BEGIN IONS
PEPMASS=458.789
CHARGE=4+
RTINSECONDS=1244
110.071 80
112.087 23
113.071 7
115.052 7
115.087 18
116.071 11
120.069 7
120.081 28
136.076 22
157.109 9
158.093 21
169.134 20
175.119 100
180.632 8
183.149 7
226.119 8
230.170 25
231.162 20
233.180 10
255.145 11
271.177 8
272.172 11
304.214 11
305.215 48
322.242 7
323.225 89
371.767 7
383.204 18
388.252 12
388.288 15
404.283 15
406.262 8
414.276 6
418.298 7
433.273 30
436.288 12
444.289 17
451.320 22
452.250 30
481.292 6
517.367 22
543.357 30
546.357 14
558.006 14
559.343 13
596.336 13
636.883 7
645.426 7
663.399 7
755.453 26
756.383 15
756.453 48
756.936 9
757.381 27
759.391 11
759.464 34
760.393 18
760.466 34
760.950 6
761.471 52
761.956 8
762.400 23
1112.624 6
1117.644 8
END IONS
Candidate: [+304.2071]-RVPLTPQEK[+304.2071]R, near certain, 99%
Modified residues: a TMTpro tag on the N-terminus and a TMTpro tag on K9 | Molecular formula: C69[13C]14H144N20[15N]4O21 | Calculated mass: 1831.1289 Da | Share of listed intensity explained: 23% | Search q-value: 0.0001 | Source protein: N-acetylgalactosaminyltransferase 7 (GALNT7, Q86SF2) | Organism: Homo sapiens | Neutral mass: 1831.127 Da | Order not fixed by the main ion series: P3-T5, P6-E8
Annotated peaks:
* 175.119 = y1
* 305.215 = whole tag
* 543.357 = b2-NH3
* 112.087 = imm. R-NH3
* 158.093 = y1-NH3
* 231.162 = b1++
* 436.288 = b5++
* 304.214 = y2++
* 157.109 = y1-H2O
* 636.883 = y8++
* 481.292 = y5++

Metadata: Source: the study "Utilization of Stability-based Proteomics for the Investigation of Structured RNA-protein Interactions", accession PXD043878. The sample was obtained from Homo sapiens. Sample details: strain: LNCaP; material: nuclear lysate. The peptides come from proteins digested with trypsin. Note that the data were acquired on Orbitrap Exploris 480 with HCD fragmentation.